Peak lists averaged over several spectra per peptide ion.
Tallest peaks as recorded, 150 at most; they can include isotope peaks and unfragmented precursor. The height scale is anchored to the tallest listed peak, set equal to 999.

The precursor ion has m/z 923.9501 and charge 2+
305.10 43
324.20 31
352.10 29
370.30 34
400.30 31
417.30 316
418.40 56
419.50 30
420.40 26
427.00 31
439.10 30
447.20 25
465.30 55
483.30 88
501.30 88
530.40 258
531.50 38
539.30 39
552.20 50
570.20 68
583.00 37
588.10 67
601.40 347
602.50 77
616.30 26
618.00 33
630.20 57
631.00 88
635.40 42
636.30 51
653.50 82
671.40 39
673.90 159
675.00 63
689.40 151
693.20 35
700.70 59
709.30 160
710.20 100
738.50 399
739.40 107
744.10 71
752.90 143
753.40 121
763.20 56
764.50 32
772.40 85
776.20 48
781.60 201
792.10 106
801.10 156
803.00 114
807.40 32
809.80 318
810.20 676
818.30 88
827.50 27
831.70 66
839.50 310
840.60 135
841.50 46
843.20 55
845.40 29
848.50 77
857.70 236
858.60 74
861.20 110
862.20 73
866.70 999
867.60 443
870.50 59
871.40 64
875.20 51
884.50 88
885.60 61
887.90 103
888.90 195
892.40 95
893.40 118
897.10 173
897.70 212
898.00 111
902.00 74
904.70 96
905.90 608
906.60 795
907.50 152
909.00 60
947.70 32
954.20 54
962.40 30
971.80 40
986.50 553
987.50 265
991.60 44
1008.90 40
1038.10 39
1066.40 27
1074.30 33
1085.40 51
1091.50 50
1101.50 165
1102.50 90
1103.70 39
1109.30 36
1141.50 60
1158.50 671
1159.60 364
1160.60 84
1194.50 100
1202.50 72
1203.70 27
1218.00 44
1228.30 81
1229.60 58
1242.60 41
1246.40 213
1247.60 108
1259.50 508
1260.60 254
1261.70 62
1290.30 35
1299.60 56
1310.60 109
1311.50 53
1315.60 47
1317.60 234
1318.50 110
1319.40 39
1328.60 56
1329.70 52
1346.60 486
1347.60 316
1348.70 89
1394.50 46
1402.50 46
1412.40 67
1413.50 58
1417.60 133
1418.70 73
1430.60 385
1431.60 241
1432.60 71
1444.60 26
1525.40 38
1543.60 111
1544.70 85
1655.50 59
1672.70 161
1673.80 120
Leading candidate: DLGGSASTGDFTHAILER
Chance of being right: 99%
Runners-up: none in contention
Calculated monoisotopic mass: 1845.8857 Da
Matched intensity: 57%
Bond coverage: 17 of 17
Protein match: Isocitrate dehydrogenase [NAD] subunit 1, mitochondrial (idh1, O13696)
Protein's organism: Schizosaccharomyces pombe
Residues whose order the peaks leave open: none
Peak identities: y3 417.30, y4 530.40, y5 601.40, y6 738.50, y7 839.50, y8 986.50, y9 1101.50, y10 1158.50, y11 1259.50, y12 1346.60, y12++ 673.90, y13 1417.60, y13++ 709.30, y14++ 752.90, y15++ 781.60, y16++ 810.20, y17++ 866.70, b6 501.30, b8 689.40, b10 861.20, b13 1246.40, b14 1317.60, b15 1430.60, b16 1543.60, b17 1672.70, y3-NH3 400.30, y11-NH3 1242.60, y12-H2O 1328.60, b6-H2O 483.30, b7-H2O 570.20, b8-H2O 671.40, b12-H2O 1091.50, b14-H2O 1299.60, b16++ or y15-H2O++ 772.40, y3 isotope 418.40, y4 isotope 531.50, y5 isotope 602.50, y6 isotope 739.40, y7 isotope 840.60, b10 isotope 862.20, y8 isotope 987.50, y9 isotope 1102.50, y10 isotope 1159.60, b13 isotope 1247.60, y11 isotope 1260.60, b14 isotope 1318.50, y12 isotope 1347.60, y13 isotope 1418.70, b15 isotope 1431.60, b16 isotope 1544.70, b17 isotope 1673.80

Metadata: This sample is of Schizosaccharomyces pombe origin. Dissociation method: CID. MS2 resolution: low (0.5 m/z tolerance).